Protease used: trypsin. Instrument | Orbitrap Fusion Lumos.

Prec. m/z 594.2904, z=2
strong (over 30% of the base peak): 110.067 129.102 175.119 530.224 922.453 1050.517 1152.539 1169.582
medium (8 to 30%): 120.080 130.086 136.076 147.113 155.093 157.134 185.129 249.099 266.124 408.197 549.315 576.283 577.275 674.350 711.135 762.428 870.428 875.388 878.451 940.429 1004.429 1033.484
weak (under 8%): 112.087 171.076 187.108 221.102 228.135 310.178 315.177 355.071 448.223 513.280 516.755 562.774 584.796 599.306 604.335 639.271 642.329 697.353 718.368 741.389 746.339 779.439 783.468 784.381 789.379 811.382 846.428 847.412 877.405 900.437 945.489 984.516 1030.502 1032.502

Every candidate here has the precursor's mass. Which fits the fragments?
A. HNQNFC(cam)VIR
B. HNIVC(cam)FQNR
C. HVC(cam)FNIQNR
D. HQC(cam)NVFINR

Result: D, HQC(cam)NVFINR.

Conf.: 99%
Marked peaks: 112.087 immonium R-NH3, 120.080 immonium F, 175.119 y1, 249.099 b2-NH3, 266.124 b2, 549.315 y4, 639.271 b5, 762.428 y6, 922.453 y7, 1033.484 y8-NH3, 1050.517 y8